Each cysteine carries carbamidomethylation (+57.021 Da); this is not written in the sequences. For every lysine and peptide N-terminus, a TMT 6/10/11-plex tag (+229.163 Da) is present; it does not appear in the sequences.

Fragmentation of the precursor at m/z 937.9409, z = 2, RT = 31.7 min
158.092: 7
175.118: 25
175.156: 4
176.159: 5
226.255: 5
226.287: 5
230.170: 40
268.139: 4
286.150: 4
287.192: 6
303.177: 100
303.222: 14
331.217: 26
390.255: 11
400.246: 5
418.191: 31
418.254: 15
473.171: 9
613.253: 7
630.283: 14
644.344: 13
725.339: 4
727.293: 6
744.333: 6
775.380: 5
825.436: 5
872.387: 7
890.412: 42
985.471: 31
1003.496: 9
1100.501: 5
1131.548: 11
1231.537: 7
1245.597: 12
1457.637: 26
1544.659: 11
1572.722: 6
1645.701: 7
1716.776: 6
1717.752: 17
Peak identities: 175.118 is y1 +R, 303.177 is y3 +GA, 630.283 is y6 +PDD, 744.333 is y7 +N, 872.387 is y8 +Q, 985.471 is y9 +I, 1100.501 is y10 +D, 1231.537 is y11 +M, 1457.637 is y13 +PE, 1544.659 is y14 +S, 331.217 is b1 +T, 418.254 is b2 +S, 644.344 is b4 +PE, 775.380 is b5 +M, 890.412 is b6 +D, 1003.496 is b7 +I, 1131.548 is b8 +Q, 1245.597 is b9 +N, 1572.722 is b12 +PDD, 158.092 is y1-NH3, 286.150 is y3-NH3, 613.253 is y6-NH3, 727.293 is y7-NH3, 303.222 is a1, 390.255 is a2, 473.171 is int(PEMD), 230.170 is cleaved tag
Sequences that fit:
  TSPEMDIQNPDDGAR (99%)
PTMs: only the fixed ones | Calculated monoisotopic mass: 1873.8679 Da | Precursor mass error: -0.3 ppm | Matched intensity: 82% | Cleavages seen: 10 of 14 | Source protein: Proliferation marker protein Ki-67 (MKI67, P46013) | Location: 3127-3141 | Protein's organism: Homo sapiens | Precursor neutral mass: 1873.867 Da

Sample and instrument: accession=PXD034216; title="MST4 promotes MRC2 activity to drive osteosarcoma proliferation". Sample species: Homo sapiens. Recorded for this sample: strain: SaOS-2; material: osteosarcoma cells; tmt mix: MST4 overexpression and empty vector control, three replicates each. Digestion of the proteins employed trypsin. Data were collected with HCD fragmentation on Orbitrap Fusion.